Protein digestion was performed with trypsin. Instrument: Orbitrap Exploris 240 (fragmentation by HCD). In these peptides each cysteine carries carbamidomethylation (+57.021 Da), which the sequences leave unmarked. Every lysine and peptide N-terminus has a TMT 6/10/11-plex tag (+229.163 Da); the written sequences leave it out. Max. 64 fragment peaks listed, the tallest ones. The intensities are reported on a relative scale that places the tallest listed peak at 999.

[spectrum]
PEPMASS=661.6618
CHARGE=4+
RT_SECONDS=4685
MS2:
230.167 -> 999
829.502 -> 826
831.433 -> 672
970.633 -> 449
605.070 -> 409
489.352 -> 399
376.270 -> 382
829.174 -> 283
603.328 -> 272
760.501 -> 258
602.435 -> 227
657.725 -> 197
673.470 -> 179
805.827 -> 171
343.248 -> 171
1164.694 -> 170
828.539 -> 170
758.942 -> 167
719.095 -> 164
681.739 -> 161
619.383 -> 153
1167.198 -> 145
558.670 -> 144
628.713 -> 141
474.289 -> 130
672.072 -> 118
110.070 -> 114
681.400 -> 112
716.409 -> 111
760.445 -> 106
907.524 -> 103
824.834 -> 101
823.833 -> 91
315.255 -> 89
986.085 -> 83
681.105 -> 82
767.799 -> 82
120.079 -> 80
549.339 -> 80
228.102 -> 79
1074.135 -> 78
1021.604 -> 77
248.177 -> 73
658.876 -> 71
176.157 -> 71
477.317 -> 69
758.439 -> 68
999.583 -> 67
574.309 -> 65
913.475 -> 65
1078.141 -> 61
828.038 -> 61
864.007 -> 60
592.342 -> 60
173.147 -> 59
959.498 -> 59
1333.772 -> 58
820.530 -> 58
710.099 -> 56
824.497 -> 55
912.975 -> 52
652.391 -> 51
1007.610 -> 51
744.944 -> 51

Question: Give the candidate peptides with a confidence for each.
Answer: LMEIDQKKPLSAIIK (very high)

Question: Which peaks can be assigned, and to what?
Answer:
mz,ion
230.17,whole tag
315.26,a1
343.25,b1
376.27,y1
474.29,b2
489.35,y2
558.67,b8 3+
602.44,y3
603.33,b3
605.07,y10 3+
628.71,b10 3+
657.73,b11 3+
658.88,b7 2+
673.47,y4
681.11,y12 3+
681.40,b12 3+
681.74,b12 3+ 13C
716.41,b4
719.10,b13 3+
760.50,y5
767.80,y14 3+
831.43,b5
959.50,b6
970.63,y7
986.09,b11 2+
1021.60,b12 2+
1078.14,b13 2+

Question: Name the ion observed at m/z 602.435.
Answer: Peak m/z 602.435 -> y3: the last 3 residues (IIK), charge 1+.

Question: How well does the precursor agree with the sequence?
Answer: Computed m/z 661.6718, giving -15.1 ppm error.

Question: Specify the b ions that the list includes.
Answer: b1, b2, b3, b4, b5, b6, b7, b8, b10, b11, b12 and b13.